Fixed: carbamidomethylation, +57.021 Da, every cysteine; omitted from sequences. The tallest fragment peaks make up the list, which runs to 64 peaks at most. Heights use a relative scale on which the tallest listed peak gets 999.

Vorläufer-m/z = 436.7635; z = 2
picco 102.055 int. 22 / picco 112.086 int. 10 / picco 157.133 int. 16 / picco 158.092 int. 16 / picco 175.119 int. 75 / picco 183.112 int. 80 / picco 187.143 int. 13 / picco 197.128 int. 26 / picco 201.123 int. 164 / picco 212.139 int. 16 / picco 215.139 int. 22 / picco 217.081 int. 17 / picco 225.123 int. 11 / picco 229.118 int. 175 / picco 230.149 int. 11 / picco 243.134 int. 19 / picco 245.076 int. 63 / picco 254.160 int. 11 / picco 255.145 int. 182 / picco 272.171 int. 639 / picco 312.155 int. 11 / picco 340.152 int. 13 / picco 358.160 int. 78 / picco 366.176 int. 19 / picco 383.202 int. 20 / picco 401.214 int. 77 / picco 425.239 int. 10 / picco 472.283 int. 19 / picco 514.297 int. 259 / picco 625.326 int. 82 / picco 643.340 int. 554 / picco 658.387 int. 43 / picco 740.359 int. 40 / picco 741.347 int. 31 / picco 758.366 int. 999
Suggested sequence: LTSVLSPR - fair, 65%; or LTSVVTPR - speculative, 25%
Fragment ions (first sequence): 175.119 y1 | 272.171 y2 | 472.283 y4 | 658.387 y6 | 215.139 b2 | 158.092 y1-NH3 | 254.160 y2-H2O | 255.145 y2-NH3 | 197.128 b2-H2O | 187.143 a2 | 112.086 R-NH3 immonium

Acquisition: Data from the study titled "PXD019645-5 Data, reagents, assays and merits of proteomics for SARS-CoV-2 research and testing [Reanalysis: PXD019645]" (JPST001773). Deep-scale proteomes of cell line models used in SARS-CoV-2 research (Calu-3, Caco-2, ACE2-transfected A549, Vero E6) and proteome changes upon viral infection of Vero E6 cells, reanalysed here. Digestion: trypsin. The mass spectrometer used for acquisition was Orbitrap Fusion Lumos.